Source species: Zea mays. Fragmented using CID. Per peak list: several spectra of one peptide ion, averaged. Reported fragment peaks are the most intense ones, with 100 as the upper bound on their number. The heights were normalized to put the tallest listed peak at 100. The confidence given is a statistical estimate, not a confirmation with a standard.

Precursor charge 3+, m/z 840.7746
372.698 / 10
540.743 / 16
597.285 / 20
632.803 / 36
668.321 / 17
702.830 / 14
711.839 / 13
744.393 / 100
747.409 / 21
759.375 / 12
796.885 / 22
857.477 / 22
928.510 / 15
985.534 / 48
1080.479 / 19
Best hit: (+42.01)-GGETHLSVQELAASLGALPPEFVR, probability 90%
Modifications: acetylation on the N-terminus; Chemical formula: C112H178N30O36; Calculated mass: 2519.3020 Da; Intensity explained: 95%; Cleavages seen: 9 of 23; Stretches of unproven order: G1-E10, P19-R24
Peaks accounted for:
* 744.393 = y6
* 985.534 = y9
* 632.803 = b12 2+
* 857.477 = y7
* 796.885 = b16 2+
* 597.285 = b11 2+
* 1080.479 = b10
* 668.321 = b13 2+
* 540.743 = b10 2+
* 928.510 = y8
* 702.830 = b14-H2O 2+
* 711.839 = b14 2+
* 759.375 = b15-H2O 2+
* 372.698 = y6 2+